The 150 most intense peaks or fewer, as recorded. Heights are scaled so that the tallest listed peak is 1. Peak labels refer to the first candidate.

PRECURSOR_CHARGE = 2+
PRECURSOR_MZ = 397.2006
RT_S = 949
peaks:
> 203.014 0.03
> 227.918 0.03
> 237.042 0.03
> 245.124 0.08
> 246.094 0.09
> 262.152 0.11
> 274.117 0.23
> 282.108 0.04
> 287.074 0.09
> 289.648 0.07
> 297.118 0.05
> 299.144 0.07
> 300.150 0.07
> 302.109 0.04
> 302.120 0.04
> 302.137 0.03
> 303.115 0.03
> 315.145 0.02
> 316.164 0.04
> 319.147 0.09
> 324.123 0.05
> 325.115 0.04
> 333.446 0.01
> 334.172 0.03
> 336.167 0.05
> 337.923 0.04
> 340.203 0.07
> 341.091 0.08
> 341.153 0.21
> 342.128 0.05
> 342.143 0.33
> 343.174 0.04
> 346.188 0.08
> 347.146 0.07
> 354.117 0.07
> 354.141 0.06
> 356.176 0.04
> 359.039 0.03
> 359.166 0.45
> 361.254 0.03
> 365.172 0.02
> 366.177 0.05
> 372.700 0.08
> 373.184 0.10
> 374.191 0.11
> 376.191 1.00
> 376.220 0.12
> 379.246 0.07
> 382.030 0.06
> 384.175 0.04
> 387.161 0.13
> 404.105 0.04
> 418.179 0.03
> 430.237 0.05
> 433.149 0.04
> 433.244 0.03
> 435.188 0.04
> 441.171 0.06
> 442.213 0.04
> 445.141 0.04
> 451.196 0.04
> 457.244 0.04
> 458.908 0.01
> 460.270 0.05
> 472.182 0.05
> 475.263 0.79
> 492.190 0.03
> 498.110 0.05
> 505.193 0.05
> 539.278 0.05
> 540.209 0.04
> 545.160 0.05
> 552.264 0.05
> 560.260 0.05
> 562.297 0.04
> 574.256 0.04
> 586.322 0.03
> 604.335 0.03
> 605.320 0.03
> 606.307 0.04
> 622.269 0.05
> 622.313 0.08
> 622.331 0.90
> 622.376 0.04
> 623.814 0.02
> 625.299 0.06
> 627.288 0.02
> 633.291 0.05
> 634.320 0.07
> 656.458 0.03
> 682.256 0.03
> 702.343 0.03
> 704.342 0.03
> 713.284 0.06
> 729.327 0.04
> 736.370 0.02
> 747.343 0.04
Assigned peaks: y2 262.152 | y3 376.191 | y4 475.263 | y5 622.331 | y6 736.370 | y2-NH3 245.124 | y3-NH3 359.166 | y4-H2O 457.244 | b3-NH3 302.109
Peptide call: GNFVNSR
Probability: 99%
Modifications: none; Formula: C33H52N12O11; Theoretical neutral mass: 792.3879 Da; Precursor error: -1.5 ppm; Explained intensity: 41%; Source protein: TonB-dependent receptor (CCNA_02910, A0A0H3CBS1); Stretches of unproven order: S6-R7

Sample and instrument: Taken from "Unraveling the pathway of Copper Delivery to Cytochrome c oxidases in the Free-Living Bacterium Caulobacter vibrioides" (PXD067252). This sample is of Caulobacter vibrioides NA1000 origin. Sample details: strain: NA1000; material: whole cells. Peptides were produced with trypsin as the protease. Mass spectrometer used: timsTOF Pro.